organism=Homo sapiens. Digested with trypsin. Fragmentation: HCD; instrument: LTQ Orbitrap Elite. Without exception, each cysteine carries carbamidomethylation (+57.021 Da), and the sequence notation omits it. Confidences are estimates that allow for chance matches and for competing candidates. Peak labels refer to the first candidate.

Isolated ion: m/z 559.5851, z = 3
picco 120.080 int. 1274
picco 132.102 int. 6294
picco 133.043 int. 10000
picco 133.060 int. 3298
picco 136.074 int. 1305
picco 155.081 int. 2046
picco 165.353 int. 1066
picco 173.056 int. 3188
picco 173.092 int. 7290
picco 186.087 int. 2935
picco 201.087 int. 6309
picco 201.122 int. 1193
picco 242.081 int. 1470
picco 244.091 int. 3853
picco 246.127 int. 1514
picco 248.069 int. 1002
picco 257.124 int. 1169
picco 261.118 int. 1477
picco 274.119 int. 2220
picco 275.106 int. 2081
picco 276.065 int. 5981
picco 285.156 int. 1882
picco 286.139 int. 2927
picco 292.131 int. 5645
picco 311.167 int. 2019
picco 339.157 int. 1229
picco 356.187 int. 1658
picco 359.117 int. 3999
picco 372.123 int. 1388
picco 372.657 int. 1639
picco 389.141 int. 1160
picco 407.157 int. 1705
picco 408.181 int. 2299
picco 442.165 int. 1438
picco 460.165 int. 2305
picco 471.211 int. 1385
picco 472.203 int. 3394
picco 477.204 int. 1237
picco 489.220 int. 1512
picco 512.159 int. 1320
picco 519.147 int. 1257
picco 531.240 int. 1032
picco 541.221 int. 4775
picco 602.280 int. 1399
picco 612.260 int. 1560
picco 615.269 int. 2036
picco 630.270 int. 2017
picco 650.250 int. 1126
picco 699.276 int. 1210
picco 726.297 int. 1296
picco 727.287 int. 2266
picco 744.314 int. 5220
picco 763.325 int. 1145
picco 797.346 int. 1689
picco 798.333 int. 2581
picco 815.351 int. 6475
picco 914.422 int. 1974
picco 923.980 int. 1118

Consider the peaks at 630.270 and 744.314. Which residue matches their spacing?
The peaks are 114.044 apart, matching asparagine (N) with residue mass 114.043.

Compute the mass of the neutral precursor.
Subtract 1.00728 from the m/z and multiply the result by 3: 1675.733 Da.

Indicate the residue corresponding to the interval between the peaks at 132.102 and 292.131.
The residue matching the gap of 160.029 is cysteine (C) with carbamidomethylation, residue mass 160.031.

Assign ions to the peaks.
ion	m/z
y1	132.102
y2	292.131
y3	407.157
y6	650.250
y7	763.325
b2	201.087
b5	460.165
b7	630.270
b8	744.314
b9	815.351
b10	914.422
y2-H2O	274.119
b6-H2O	541.221
b7-H2O	612.260
b8-H2O	726.297
b8-NH3	727.287
b9-H2O	797.346
b9-NH3	798.333
a2	173.092
a7	602.280
int. DG	173.056
int. AN	186.087
int. DGA	244.091
int. DC-CO	248.069
int. ANA	257.124
int. DC	276.065
int. VAN	285.156
int. DVA	286.139
int. DGAD	359.117
C(cam) immonium	133.043

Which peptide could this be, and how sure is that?
AEGSDVANAVLDGADCI (prob. 99%)

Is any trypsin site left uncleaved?
Zero.

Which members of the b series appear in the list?
b2, b5, b7, b8, b9 and b10.

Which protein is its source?
Pyruvate kinase PKM (PKM, P14618), residues 343 to 359.

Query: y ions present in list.
y1, y2, y3, y6 and y7.